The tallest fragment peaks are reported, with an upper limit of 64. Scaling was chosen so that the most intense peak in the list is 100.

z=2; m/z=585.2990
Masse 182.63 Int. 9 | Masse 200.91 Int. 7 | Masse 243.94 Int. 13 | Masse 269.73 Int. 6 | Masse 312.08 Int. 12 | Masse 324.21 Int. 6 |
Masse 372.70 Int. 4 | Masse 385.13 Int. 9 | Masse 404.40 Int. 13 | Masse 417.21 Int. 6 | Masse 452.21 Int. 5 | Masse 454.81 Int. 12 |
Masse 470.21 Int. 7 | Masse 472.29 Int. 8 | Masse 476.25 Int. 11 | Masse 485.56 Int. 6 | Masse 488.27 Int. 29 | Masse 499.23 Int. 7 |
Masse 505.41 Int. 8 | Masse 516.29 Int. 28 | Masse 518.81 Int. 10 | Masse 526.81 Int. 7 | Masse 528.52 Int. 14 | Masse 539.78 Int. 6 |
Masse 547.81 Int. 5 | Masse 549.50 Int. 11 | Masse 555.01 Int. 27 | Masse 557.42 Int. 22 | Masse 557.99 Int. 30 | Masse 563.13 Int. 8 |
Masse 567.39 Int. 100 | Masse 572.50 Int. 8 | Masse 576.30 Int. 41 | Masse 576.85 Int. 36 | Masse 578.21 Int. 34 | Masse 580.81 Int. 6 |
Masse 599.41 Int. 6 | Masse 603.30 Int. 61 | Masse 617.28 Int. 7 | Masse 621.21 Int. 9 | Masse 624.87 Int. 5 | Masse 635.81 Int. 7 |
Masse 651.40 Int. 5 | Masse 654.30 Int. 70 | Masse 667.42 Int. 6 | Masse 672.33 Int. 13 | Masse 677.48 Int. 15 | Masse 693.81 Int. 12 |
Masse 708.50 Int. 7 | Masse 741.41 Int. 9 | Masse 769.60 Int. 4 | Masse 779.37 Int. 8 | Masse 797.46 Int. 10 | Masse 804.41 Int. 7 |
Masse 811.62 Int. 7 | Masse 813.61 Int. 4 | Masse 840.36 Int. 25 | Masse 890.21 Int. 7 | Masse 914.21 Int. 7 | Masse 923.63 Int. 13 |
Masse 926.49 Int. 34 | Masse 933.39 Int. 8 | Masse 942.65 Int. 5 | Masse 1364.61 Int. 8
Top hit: LSEWSPPEPK (0.99)
Mods: none | Theoretical neutral mass: 1168.5764 Da | Mass error: +6.0 ppm | Share of listed intensity explained: 49% | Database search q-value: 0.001 | Taxon: Desulfonema magnum | Neutral mass: 1168.583 Da | Residues whose order the peaks leave open: L1-E3, P9-K10
Identified fragments: 470.21: y_4; 567.39: y_5; 654.30: y_6; 840.36: y_7; 516.29: b_4; 603.30: b_5; 797.46: b_7; 926.49: b_8; 452.21: y_4-H2O; 476.25: y_8-H2O^2+; 312.08: b_3-H2O; 499.23: b_4-NH3; 779.37: b_7-H2O; 488.27: a_4; 672.33: a_6; 576.30: precursor-H2O^2+

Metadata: Sampled organism(s): Desulfonema magnum str. Montpellier. Sample details: material: cells; medium: propionate; extract: whole-cell lysate, in-solution tryptic digest (shotgun). The protease used was trypsin. Source instrument: Bruker Daltonics amaZon series. Expect fragment mass errors of up to 0.5 m/z.